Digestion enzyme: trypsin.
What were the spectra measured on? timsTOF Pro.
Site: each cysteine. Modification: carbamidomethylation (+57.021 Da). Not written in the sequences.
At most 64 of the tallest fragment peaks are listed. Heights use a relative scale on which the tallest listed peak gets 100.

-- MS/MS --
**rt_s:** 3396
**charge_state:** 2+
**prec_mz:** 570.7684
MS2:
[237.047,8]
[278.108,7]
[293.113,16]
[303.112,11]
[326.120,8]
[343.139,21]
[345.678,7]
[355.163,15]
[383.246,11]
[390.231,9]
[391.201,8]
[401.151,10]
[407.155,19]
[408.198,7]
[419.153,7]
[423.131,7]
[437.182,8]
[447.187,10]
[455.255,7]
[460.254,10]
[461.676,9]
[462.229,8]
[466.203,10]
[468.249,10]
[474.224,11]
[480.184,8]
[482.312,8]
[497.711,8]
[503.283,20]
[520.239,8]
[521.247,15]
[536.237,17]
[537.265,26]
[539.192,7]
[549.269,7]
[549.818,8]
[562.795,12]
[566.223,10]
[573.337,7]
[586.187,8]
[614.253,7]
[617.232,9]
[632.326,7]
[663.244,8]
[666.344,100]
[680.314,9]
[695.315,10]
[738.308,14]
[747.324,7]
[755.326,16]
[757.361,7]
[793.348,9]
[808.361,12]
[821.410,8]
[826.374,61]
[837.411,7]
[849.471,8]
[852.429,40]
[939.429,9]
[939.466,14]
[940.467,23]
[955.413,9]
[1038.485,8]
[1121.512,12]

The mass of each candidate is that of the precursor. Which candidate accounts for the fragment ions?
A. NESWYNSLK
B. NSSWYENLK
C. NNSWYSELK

The peptide is NSSWYENLK (B).

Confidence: high, 99%
Fragment matches: y5 (666.344) | y6 (852.429) | y4 (503.283) | int. YEN (407.155) | y7 (939.466) | int. SWYE (566.223) | int. SWY (437.182) | int. YENL (520.239)